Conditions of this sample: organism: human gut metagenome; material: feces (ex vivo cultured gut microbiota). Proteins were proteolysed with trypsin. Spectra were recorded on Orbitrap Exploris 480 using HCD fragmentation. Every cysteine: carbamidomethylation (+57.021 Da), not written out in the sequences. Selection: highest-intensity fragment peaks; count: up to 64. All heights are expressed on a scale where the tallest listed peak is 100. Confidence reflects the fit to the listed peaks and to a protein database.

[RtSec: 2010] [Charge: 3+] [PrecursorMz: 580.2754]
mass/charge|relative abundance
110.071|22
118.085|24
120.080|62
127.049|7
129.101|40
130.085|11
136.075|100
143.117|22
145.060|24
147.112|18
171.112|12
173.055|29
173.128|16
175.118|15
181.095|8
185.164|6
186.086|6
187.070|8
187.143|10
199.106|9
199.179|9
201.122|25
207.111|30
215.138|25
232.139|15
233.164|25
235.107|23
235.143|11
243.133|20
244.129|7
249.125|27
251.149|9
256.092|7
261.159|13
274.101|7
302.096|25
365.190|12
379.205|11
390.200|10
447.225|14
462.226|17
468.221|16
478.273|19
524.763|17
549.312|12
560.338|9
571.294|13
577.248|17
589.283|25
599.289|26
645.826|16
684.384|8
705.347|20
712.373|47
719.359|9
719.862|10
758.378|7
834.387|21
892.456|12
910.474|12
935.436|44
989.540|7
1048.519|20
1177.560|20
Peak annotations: 175.118 = y1 | 232.139 = y2 | 181.095 = y3++ | 462.226 = y4 | 577.248 = y5 | 705.347 = y6 | 834.387 = y7 | 935.436 = y8 | 468.221 = y8++ | 1048.519 = y9 | 524.763 = y9++ | 1177.560 = y10 | 589.283 = y10++ | 645.826 = y11++ | 719.359 = y12++ | 173.055 = b2 | 302.096 = b3 | 145.060 = a2 | 274.101 = a3 | 390.200 = internal EFI | 120.080 = imm. F | 719.862 = y12++ 13C
Likeliest peptide: N(+0.98)GEFIEITEKDTEGR
Chance of being right: 95%
Alternative assignments: none
PTMs: deamidation on N1
Calculated mass: 1737.8057 Da
Precursor error: -0.8 ppm
Share of listed intensity explained: 37%
Bond coverage: 13 of 14
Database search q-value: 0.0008